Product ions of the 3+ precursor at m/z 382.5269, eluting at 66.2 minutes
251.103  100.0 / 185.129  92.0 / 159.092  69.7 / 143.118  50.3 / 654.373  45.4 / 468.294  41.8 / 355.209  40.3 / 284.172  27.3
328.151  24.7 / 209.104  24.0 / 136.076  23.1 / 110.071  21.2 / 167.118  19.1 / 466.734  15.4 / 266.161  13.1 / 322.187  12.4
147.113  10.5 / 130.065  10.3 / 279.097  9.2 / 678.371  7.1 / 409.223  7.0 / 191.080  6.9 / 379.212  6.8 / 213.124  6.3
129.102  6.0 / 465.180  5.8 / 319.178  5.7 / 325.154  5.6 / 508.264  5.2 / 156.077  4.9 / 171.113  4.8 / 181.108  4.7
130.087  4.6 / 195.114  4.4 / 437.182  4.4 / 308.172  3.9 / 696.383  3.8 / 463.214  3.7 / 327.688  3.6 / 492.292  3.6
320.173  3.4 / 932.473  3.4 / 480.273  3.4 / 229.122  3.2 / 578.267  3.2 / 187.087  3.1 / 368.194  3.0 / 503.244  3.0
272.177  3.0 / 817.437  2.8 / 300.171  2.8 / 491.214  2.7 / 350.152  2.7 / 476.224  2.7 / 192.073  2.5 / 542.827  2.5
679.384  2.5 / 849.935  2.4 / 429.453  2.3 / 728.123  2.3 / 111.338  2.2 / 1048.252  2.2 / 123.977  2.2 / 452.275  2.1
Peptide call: (+43.01)-GIDYWLAHK - highly likely, 90%
Monoisotopic mass: 1144.5665 Da
Matched intensity: 44%
Bond coverage: 7 of 8
Order not shown by the fragments: G1-I2
Peak assignments: 110.071 [immonium H], 129.102 [y1-H2O], 130.087 [y1-NH3], 136.076 [immonium Y], 147.113 [y1], 159.092 [immonium W], 266.161 [y2-H2O], 284.172 [y2], 319.178 [y5-NH3^2], 322.187 [int(LAH)], 327.688 [y5^2], 355.209 [y3], 409.223 [y6^2], 465.180 [int(DYW)], 466.734 [y7^2], 468.294 [y4], 508.264 [int(WLAH)], 654.373 [y5], 817.437 [y6], 932.473 [y7]

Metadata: Sample organism: Homo sapiens. Protein digestion was performed with trypsin. Fragmentation mode: HCD.